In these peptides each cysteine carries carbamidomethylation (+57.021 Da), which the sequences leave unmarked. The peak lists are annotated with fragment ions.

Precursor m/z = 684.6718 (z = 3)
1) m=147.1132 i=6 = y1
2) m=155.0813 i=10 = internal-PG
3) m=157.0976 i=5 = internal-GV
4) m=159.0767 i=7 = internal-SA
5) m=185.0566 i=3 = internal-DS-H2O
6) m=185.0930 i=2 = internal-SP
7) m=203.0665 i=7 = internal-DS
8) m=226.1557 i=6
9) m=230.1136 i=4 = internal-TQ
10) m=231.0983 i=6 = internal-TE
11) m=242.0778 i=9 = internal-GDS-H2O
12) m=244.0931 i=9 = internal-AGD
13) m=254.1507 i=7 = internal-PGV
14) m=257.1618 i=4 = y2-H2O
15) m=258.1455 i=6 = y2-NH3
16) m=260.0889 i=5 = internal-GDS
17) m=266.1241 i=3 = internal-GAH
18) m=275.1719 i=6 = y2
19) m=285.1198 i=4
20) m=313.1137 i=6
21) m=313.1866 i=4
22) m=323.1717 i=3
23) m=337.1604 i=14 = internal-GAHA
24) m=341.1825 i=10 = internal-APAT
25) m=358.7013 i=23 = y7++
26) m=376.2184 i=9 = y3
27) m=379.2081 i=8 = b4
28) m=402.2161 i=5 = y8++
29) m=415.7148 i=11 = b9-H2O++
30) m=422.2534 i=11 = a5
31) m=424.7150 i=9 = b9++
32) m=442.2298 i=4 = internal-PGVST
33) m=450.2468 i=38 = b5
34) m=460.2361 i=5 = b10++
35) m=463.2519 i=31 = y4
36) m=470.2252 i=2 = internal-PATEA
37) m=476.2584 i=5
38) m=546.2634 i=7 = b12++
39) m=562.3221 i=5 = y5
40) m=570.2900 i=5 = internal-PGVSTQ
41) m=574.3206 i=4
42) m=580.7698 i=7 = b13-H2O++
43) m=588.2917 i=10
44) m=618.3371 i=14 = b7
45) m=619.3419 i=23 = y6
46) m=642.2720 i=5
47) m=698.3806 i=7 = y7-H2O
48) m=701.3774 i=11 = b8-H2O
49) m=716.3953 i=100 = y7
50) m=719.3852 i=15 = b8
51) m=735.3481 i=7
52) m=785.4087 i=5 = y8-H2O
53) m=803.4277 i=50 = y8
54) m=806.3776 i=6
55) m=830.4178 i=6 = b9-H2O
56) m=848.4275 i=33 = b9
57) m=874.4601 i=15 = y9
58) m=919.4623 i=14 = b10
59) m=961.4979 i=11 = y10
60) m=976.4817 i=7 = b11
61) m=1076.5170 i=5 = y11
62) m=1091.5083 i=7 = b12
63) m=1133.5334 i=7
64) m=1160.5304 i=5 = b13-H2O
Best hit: IGAHAPATEAGDSASPGVSTQK
Match probability: 99%
Molecular formula: C85H138N26O33 | Theoretical neutral mass: 2050.9920 Da | Precursor mass error: +0.8 ppm | Share of listed intensity explained: 90% | From protein: Acetyl-coA carboxylase (BN1205_071180, V4YZX5) | Neutral mass: 2050.994 Da | Residues the ladder does not order: I1-H4, P6-A7

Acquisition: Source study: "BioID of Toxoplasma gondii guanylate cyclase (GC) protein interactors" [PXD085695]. Taxon: Toxoplasma gondii RH. Experimental condition: strain: RH; material: tachyzoites (purified from human foreskin fibroblasts); treatment: biotin 160 µM; time: 18 h; medium: D10 medium on human foreskin fibroblasts; extract: streptavidin pull-down of biotinylated proteins, on-bead trypsin digest. Digested with trypsin. Instrument = Q Exactive.